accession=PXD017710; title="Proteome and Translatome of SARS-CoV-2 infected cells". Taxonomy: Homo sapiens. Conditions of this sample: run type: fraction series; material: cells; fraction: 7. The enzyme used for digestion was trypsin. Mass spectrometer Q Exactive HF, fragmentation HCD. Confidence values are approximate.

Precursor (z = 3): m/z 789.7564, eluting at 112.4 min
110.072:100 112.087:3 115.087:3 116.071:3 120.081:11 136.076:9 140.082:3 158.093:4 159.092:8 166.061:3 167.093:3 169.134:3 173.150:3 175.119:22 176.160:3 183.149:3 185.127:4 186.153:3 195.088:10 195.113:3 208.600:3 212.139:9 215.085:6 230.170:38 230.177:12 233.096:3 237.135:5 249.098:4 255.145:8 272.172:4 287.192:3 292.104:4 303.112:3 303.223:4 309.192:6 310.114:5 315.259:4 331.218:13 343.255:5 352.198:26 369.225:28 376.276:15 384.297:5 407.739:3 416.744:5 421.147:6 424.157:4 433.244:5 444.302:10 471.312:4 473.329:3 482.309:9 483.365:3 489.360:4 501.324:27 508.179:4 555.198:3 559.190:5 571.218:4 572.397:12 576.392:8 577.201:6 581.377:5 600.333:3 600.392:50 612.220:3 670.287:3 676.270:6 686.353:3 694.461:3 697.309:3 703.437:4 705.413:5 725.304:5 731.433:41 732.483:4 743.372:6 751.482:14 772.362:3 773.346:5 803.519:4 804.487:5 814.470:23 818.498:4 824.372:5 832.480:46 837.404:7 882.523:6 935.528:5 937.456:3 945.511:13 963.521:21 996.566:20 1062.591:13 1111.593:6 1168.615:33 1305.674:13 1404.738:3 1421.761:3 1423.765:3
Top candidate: [+229.1629]-TIGVMTMVHGDNMGLVLPPR (0.99)
Theoretical neutral mass: 2366.2476 Da
Error: -0.1 ppm
Source protein: Bifunctional glutamate/proline--tRNA ligase (EPRS1, P07814)
Protein's organism: Homo sapiens
Order not fixed by the main ion series: none
Ion assignments: y1 at 175.119 | y2 at 272.172 | y3 at 369.225 | y4 at 482.309 | y5 at 581.377 | y6 at 694.461 | y7 at 751.482 | y8 at 882.523 | y9 at 996.566 | y10 at 1111.593 | y11 at 1168.615 | y12 at 1305.674 | y13 at 1404.738 | b1 at 331.218 | b2 at 444.302 | b3 at 501.324 | b4 at 600.392 | b5 at 731.433 | b6 at 832.480 | b7 at 963.521 | b8 at 1062.591 | b9^2 at 600.333 | b11^2 at 686.353 | b12^2 at 743.372 | b14^2 at 837.404 | y1-NH3 at 158.093 | y2-NH3 at 255.145 | y3-NH3 at 352.198 | b6-H2O at 814.470 | b7-H2O at 945.511 | a1 at 303.223 | a3 at 473.329 | a4 at 572.397 | a5 at 703.437 | a6 at 804.487 | a7 at 935.528 | int HG-CO at 167.093 | int HG at 195.088 | int PP at 195.113 | int MT-H2O at 215.085 | int MT at 233.096 | int VH at 237.135 | int NMG at 303.112 | int HGD at 310.114 | int HGDN at 424.157 | Imm-H at 110.072 | Imm-R-NH3 at 112.087 | cleaved tag at 230.170